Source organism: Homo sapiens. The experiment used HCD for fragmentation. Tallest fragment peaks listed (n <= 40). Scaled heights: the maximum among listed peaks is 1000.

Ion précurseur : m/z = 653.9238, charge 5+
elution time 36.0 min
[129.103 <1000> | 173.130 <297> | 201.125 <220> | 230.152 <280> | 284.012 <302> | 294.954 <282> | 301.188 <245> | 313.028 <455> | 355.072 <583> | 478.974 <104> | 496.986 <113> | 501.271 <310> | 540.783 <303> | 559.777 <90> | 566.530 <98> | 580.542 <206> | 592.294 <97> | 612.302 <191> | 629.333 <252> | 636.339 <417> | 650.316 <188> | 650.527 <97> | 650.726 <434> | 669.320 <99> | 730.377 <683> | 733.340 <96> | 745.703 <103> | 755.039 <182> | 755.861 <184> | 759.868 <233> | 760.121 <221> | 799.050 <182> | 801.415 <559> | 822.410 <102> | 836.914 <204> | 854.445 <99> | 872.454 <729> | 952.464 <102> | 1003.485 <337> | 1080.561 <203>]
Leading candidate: TKSADSDRDVFNEKPSKEEVMAATQAEGPK
Confidence in the match: 0.90
Modified residues: none
Explained intensity: 51%
Backbone bonds with an ion: 10 of 29
Source protein: Peptidylprolyl isomerase domain and WD repeat-containing protein 1 (PPWD1, Q96BP3)
Species: Homo sapiens
Marked peaks: 301.188 -> y3 | 501.271 -> y5 | 629.333 -> y6 | 730.377 -> y7 | 801.415 -> y8 | 872.454 -> y9 | 1003.485 -> y10 | 836.914 -> y16++ | 230.152 -> b2 | 733.340 -> b13++ | 755.039 -> b20+++ | 822.410 -> b22+++ | 129.103 -> y1-H2O | 612.302 -> y6-NH3 | 854.445 -> y9-H2O | 650.316 -> precursor-H2O^5 | 650.527 -> precursor-NH3^5